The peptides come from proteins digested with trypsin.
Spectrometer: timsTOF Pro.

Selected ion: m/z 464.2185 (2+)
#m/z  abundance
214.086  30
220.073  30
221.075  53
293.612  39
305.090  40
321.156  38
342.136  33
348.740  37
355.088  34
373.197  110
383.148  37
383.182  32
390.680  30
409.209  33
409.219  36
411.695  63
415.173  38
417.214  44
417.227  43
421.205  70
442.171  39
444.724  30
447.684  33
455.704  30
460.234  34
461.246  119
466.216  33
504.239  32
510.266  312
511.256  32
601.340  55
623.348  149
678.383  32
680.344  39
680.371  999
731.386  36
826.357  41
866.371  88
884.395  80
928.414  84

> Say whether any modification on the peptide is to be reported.
Yes, record carbamidomethylation on C2.

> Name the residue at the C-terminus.
Arginine, R.

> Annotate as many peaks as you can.
  409.219 y3
  510.266 y4
  623.348 y5
  680.371 y6
  305.090 b3
  321.156 y2-NH3
  411.695 y7-H2O^2+
  220.073 a2
  455.704 prec-NH3^2+

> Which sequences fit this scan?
{"SC[Carbamidomethyl]GLTAYR": "very high"}

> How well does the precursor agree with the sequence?
The calculated m/z equals 464.2213; accordingly, the error equals -6.0 ppm.